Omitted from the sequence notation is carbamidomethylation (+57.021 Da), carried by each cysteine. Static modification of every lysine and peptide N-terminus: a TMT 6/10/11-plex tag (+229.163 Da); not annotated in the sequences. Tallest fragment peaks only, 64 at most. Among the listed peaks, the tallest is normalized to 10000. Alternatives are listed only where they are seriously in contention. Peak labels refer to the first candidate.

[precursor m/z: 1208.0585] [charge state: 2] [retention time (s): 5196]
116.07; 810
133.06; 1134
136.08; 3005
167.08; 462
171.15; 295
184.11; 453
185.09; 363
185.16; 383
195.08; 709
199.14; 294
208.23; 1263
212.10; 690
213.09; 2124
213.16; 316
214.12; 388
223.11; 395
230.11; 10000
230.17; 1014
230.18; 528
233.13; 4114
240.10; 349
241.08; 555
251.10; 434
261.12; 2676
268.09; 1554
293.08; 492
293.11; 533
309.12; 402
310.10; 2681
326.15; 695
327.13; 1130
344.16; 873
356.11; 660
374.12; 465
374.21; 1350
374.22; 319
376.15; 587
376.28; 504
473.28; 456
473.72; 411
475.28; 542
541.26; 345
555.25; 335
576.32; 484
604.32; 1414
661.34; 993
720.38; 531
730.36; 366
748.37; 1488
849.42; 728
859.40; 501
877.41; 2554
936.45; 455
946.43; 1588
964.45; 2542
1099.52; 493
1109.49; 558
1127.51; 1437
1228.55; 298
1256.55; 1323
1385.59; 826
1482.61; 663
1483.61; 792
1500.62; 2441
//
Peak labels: 133.06 [y1 +N] | 230.11 [y2 +P] | 344.16 [y3 +N] | 374.22 [b2 +GS] | 475.28 [b3 +T] | 604.32 [b4 +E] | 661.34 [b5 +G] | 748.37 [b6 +S] | 877.41 [b7 +E] | 964.45 [b8 +S] | 1127.51 [b9 +Y] | 1256.55 [b10 +E] | 1385.59 [b11 +E] | 1500.62 [b12 +D] | 212.10 [y2-H2O] | 213.09 [y2-NH3] | 326.15 [y3-H2O] | 327.13 [y3-NH3] | 730.36 [b6-H2O] | 859.40 [b7-H2O] | 946.43 [b8-H2O] | 1109.49 [b9-H2O] | 1482.61 [b12-H2O] | 576.32 [a4] | 720.38 [a6] | 849.42 [a7] | 936.45 [a8] | 1099.52 [a9] | 1228.55 [a10] | 171.15 [internal VV-CO] | 185.16 [internal LV-CO] | 199.14 [internal VV] | 213.16 [internal LV] | 214.12 [internal VN] | 223.11 [internal SY-CO] | 233.13 [internal PY-CO] | 251.10 [internal SY] | 261.12 [internal PY] | 293.11 [internal YE] | 356.11 [internal EED-H2O] | 374.12 [internal EED] | 374.21 [internal PYL] | 376.15 [internal DPY] | 473.28 [internal PYLV] | 136.08 [Y immonium] | 230.17 [tag ion] | 1483.61 [b12-H2O isotope]
Assignment: GSTEGSESYEEDPYLVVNPN, near certain, 99%
Mods: only the fixed ones
Chemical formula: C101[13C]4H156N23[15N]O41
Monoisotopic mass: 2414.0964 Da
Intensity explained: 82%
Backbone bonds with an ion: 14 of 19
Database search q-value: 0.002
Source protein: DNA replication licensing factor MCM6 (MCM6, Q14566)
Protein positions: 797-816
Species: Homo sapiens
Termini: one end was not made by the enzyme
Order not fixed by the main ion series: G1-S2, P13-V17

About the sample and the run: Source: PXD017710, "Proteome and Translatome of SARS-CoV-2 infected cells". Species sampled: Homo sapiens. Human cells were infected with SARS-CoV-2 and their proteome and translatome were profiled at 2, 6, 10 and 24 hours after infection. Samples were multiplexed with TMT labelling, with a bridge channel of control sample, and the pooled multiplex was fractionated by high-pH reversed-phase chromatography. The sample: run type: fraction series; material: cells; fraction: 1. The sample was digested using trypsin. Which instrument and fragmentation? Q Exactive HF and HCD.